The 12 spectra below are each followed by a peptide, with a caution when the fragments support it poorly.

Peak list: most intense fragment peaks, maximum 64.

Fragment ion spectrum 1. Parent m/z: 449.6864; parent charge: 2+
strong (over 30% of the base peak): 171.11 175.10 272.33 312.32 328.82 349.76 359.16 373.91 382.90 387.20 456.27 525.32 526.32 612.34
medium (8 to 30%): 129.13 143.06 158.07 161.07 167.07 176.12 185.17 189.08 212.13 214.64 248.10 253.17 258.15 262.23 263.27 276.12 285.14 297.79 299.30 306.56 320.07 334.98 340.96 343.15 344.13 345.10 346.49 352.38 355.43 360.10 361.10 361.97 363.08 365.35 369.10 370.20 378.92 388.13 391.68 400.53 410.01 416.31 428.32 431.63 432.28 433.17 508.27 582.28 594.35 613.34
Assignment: STSPS[Phospho]PSR (confident)
Mods: phosphorylation on S5
Error: -1.2 ppm
Matched peaks: 161.07: a2, 171.11: b2-H2O, 175.10: y1, 189.08: b2, 248.10: a3, 258.15: b3-H2O, 262.23: y2, 276.12: b3, 312.32: y5++, 359.16: y3, 428.32: y4-H3PO4, 525.32: y5-H3PO4, 612.34: y6-H3PO4, 613.34: y6-H3PO4 isotope

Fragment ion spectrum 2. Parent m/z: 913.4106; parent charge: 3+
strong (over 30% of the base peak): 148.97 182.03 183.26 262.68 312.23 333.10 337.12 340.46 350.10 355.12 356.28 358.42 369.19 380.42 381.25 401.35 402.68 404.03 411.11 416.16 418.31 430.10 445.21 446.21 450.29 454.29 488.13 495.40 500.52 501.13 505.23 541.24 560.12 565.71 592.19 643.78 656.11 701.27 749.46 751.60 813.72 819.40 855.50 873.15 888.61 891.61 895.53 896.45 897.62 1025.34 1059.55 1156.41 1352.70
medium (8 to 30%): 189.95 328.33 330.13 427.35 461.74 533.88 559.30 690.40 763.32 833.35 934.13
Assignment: unidentified

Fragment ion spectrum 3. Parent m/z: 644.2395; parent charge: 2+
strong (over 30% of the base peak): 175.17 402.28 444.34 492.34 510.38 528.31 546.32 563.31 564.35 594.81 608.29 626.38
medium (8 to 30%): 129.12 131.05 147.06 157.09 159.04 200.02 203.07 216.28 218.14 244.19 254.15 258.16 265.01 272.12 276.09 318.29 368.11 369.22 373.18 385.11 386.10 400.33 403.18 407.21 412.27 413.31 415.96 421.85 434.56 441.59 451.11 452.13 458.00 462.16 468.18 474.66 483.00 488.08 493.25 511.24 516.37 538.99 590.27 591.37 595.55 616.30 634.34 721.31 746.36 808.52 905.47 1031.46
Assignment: SAGS[Phospho]PSSDQDEK (confident)
Mods: phosphorylation on S4
Error: -1.5 ppm
Matched peaks: 129.12: y1-H2O, 131.05: a2, 147.06: y1, 159.04: b2, 258.16: y2-H2O, 276.09: y2, 373.18: y3-H2O, 462.16: b5-H2O, 594.81: parent-H3PO4++, 616.30: y5-H2O, 634.34: y5, 721.31: y6, 905.47: y8, 1031.46: y10-H3PO4

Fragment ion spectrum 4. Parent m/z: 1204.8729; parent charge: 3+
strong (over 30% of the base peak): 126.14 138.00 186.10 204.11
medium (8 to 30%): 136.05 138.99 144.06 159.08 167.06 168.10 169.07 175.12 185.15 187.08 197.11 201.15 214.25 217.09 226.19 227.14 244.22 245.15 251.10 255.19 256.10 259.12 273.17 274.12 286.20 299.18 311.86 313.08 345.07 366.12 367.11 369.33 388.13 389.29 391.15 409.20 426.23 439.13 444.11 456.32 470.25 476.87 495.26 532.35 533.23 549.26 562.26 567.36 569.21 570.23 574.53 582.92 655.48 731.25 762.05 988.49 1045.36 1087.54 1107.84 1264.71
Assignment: none found

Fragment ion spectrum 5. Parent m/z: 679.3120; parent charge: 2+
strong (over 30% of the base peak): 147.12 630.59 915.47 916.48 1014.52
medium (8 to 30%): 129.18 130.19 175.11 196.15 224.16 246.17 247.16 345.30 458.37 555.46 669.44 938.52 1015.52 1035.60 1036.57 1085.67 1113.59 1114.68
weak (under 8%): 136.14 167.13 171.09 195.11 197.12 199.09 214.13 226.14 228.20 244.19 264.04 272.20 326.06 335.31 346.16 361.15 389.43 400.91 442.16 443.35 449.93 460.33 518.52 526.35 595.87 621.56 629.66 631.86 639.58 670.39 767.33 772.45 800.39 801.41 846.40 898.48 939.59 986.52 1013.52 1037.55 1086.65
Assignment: SRES[Phospho]LNMDVVK (possible) / S[Phospho]RESLNMDVVK (possible)
Matched peaks for the first candidate: 129.18: y1-H2O, 130.19: y1-NH3, 147.12: y1, 226.14: b2-H2O, 228.20: y2-H2O, 244.19: b2, 246.17: y2, 335.31: b6-H3PO4++, 345.30: y3 or a3, 442.16: b4-H3PO4, 458.37: b8-H3PO4++, 460.33: y4, 555.46: b5-H3PO4, 630.59: parent-H3PO4++, 669.44: b6-H3PO4, 767.33: b6, 898.48: b7, 915.47: b8-H3PO4, 916.48: b8-H3PO4 isotope, 1013.52: b8, 1014.52: b9-H3PO4, 1015.52: b9-H3PO4 isotope, 1113.59: b10-H3PO4

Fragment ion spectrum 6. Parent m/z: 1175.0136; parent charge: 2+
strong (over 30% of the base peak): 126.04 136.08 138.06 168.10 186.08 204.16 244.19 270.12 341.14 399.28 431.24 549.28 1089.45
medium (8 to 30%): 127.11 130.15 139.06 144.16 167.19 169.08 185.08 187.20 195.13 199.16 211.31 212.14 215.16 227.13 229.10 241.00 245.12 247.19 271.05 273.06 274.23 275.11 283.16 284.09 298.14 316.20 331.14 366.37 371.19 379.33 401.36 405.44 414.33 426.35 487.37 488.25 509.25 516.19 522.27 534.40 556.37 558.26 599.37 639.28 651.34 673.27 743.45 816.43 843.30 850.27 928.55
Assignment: no confident match

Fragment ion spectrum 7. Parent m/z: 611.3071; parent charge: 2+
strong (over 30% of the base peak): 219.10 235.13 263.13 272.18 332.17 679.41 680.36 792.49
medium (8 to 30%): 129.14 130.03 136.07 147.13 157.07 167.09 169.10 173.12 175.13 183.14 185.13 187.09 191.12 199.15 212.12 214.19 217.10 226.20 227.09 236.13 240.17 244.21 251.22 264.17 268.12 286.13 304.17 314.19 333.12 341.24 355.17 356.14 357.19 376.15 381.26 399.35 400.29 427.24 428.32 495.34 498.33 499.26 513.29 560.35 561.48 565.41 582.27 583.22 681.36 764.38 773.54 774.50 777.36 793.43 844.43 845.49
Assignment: M[Oxidation]AILPGLAS[Phospho]PR (confident)
Mods: oxidation on M1 and phosphorylation on S9
Error: +0.7 ppm
Matched peaks: 157.07: y1-H2O, 175.13: y1, 191.12: a2, 219.10: b2, 263.13: y5-H3PO4++, 272.18: y2, 304.17: a3, 314.19: b3-H2O, 332.17: b3, 341.24: y3-H3PO4, 427.24: b4-H2O, 679.41: y7-H3PO4, 680.36: y6, 681.36: y6 isotope, 777.36: y7, 792.49: y8-H3PO4, 793.43: y8-H3PO4 isotope

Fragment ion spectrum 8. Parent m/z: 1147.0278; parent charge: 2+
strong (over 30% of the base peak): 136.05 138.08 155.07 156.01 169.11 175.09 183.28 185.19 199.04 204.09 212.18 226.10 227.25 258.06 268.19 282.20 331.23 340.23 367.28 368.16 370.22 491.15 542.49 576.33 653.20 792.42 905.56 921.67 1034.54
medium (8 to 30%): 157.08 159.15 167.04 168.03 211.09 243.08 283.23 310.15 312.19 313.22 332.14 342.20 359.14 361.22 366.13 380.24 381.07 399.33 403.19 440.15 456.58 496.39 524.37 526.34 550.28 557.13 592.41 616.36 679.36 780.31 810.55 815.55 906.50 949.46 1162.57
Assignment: VLSIES[Phospho]FGAFQELSENTWR (possible) / VLS[Phospho]IESFGAFQELSENTWR (possible)
Matched peaks for the first candidate: 159.15: W immonium, 175.09: y1, 185.19: a2, 282.20: b3-H2O, 361.22: y2, 524.37: b5-H2O, 542.49: b5, 576.33: y4, 792.42: y6, 815.55: b8-H3PO4, 905.56: y7, 906.50: y7 isotope, 1034.54: y8, 1162.57: y9

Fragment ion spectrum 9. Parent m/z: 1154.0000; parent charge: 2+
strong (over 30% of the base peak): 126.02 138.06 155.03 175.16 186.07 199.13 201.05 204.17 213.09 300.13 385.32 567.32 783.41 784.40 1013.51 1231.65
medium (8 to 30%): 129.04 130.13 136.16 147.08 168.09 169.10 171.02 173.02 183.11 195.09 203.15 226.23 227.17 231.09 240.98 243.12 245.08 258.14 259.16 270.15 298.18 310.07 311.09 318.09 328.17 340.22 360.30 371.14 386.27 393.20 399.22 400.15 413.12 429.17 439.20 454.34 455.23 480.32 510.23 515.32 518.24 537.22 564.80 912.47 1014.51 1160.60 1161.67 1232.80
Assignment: STEESLSEDAFTESELS[Phospho]PIR (probable)
Mods: phosphorylation on S17
Error: +0.7 ppm
Matched peaks: 171.02: b2-H2O, 175.16: y1, 270.15: y2-H2O, 300.13: b3-H2O, 318.09: b3, 385.32: y3, 386.27: y3 isotope, 429.17: b4-H2O, 454.34: y4-H3PO4, 567.32: y5-H3PO4, 783.41: y7-H3PO4, 912.47: y8-H3PO4, 1013.51: y9-H3PO4, 1014.51: y9-H3PO4 isotope, 1160.60: y10-H3PO4, 1231.65: y11-H3PO4, 1232.80: y11-H3PO4 isotope

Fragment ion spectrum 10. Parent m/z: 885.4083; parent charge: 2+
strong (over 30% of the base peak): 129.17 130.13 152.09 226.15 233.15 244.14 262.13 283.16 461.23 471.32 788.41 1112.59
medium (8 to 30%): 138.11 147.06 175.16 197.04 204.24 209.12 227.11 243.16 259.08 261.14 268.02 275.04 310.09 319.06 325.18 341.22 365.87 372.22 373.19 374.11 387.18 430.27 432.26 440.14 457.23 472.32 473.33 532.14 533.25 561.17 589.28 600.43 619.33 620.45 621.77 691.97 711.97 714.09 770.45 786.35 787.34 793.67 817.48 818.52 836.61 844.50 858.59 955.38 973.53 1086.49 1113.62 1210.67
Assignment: IFGNKPES[Phospho]PTSAAQDK (probable)
Mods: phosphorylation on S8
Error: -0.7 ppm
Matched peaks: 129.17: y1-H2O, 147.06: y1, 233.15: a2, 243.16: b2-H2O, 261.14: b2, 262.13: y2, 372.22: y3-H2O, 432.26: b4, 461.23: y4, 532.14: y5, 619.33: y6, 786.35: b7, 817.48: y8, 836.61: parent-H3PO4++, 1112.59: y11-H3PO4, 1113.62: y11-H3PO4 isotope

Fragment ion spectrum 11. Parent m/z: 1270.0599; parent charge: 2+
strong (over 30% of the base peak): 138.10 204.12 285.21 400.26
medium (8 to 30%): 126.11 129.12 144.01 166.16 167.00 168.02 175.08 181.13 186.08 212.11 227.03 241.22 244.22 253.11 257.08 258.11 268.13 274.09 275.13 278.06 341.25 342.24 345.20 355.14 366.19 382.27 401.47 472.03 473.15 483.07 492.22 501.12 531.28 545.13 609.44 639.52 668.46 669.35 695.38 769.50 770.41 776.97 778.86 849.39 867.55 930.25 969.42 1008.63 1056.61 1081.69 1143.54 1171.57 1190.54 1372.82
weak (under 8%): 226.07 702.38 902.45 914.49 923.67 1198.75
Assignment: FHDTSS[Phospho]PLMATQSSAETHWAVR (possible) / FHDTS[Phospho]SPLMATQSSAETHWAVR (unlikely) / FHDTSSPLMAT[Phospho]QSSAETHWAVR (unlikely) / FHDT[Phospho]SSPLMATQSSAETHWAVR (unlikely)
Matched peaks for the first candidate: 175.08: y1, 257.08: a2, 274.09: y2, 285.21: b2, 345.20: y3, 382.27: b3-H2O, 400.26: b3, 473.15: a4, 483.07: b4-H2O, 501.12: b4, 531.28: y4, 668.46: y5, 669.35: y5 isotope, 769.50: y6, 770.41: y6 isotope, 867.55: b8-H3PO4, 969.42: y8, 1056.61: y9, 1143.54: y10, 1372.82: y12

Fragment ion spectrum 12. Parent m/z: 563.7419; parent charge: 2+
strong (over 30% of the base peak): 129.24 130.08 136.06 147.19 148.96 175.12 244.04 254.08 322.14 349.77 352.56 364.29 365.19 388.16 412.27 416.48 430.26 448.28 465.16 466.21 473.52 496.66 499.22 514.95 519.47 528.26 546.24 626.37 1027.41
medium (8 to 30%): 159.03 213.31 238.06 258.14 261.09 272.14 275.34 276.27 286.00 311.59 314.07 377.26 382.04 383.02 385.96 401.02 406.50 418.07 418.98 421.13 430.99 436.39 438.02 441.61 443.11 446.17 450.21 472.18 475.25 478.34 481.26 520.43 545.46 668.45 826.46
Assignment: VSNAESNT[Phospho]PK (probable) / VSNAES[Phospho]NTPK (unlikely)
Mods: phosphorylation on T8
Error: -1.0 ppm
Matched peaks for the first candidate: 147.19: y1, 159.03: a2, 244.04: y2, 514.95: parent-H3PO4++, 528.26: y5-H3PO4, 626.37: y5, 826.46: y7, 1027.41: y9

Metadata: Sample from Mus musculus. The measurements were made on Orbitrap Fusion Lumos. Low-resolution MS/MS; allow 0.5 m/z on fragment masses.